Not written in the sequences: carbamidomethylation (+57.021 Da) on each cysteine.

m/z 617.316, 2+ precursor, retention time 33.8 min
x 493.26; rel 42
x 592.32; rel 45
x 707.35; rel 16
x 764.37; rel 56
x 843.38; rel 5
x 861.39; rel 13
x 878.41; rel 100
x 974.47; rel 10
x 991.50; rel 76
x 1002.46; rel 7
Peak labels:
y5: 493.26
y6 +V: 592.32
y7 +D: 707.35
y8 +G: 764.37
y9 +N: 878.41
y10 +L: 991.50
y9-NH3: 861.39
y10-NH3: 974.47
Putative IDs: {"EILNGDVGGGFR": 0.99}
Intensity explained: 97%; Bonds covered: 6 of 11; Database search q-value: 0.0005; Termini: one end was not made by the enzyme; Stretches of unproven order: E1-I2, G8-R12

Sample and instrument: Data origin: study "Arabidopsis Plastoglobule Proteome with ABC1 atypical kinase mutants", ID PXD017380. Sampled organism(s): Arabidopsis thaliana. Sample details: strain: Col-0; time: 2.5 weeks growth; medium: soil, 16 hour photoperiod. Proteolytic enzyme: trypsin. The instrument in this experiment was Q Exactive.